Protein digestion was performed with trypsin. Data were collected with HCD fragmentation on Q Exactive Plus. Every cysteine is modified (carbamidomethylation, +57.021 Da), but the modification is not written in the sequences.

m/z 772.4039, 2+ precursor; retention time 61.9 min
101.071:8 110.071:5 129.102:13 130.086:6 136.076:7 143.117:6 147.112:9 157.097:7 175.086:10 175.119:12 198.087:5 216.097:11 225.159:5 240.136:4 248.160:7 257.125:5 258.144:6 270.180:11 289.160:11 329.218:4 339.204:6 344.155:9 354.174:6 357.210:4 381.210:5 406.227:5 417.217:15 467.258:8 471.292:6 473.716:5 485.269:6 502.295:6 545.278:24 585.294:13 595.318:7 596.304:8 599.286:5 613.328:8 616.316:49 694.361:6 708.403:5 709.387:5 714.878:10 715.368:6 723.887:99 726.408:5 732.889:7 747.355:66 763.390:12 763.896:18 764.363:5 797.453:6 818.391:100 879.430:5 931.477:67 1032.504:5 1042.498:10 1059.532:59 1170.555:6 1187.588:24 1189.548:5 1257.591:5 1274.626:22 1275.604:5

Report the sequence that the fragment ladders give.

Converting the precursor at m/z 772.4039 (2+) to neutral mass gives 1542.793 Da.

y ladder from the C-terminus, baseline water + proton = 19.018:
y1 175.119: +156.101 = R
y2 289.160: +114.041 = N
y3 417.217: +128.057 = Q
y4 545.278: +128.061 = Q
y5 616.316: +71.038 = A
y6 747.355: +131.039 = M
y7 818.391: +71.036 = A
y8 931.477: +113.086 = L/I
y9 1059.532: +128.055 = Q
y10 1187.588: +128.056 = Q
y11 1274.626: +87.038 = S
From the last y ion to the whole peptide (MH+): 269.17 = a gap that may be L/I + R (this step gives no order)

From the N-terminus, the b series, with one proton (1.007) as its origin:
b? 157.097: +156.090 = a gap that may be R, or G + V (this step gives no order)
b? 270.180: +113.083 = L/I
b? 357.210: +87.030 = S
b? 485.269: +128.059 = Q
b? 613.328: +128.059 = Q
b? 726.408: +113.080 = L/I
b? 797.453: +71.045 = A

Combined: [gap 156.090]LSQQLAMAQQNR. These steps give only the mass of each gap. Mass does not tell L from I, so L stands for either.

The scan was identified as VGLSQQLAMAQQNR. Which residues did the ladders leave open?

156.090 = VG (calculated 156.090)
Total: 1542.794 Da calculated, 1542.793 Da from the precursor.

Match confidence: 0.99
Matched peaks: {"y1": 175.12, "y2": 289.16, "y3": 417.22, "y4": 545.28, "y5": 616.32, "y6": 747.36, "y7": 818.39, "y8": 931.48, "y9": 1059.53, "y10": 1187.59, "y11": 1274.63, "y12^2+": 694.36, "b2": 157.10, "b3": 270.18, "b4": 357.21, "b5": 485.27, "b6": 613.33, "b7": 726.41, "b8": 797.45, "y5-NH3": 599.29, "y9-NH3": 1042.50, "y10-NH3": 1170.56, "y11-NH3": 1257.59, "b4-H2O": 339.20, "b5-H2O": 467.26, "b6-H2O": 595.32, "b6-NH3": 596.30, "b7-H2O": 708.40, "b7-NH3": 709.39, "a2": 129.10, "a4": 329.22, "p-H2O^2+": 763.39, "p-NH3^2+": 763.90, "int. SQ-H2O": 198.09, "int. SQ": 216.10, "int. GLS-H2O": 240.14, "int. QQ": 257.13, "int. GLS": 258.14, "int. SQQ": 344.16, "Q immonium": 101.07}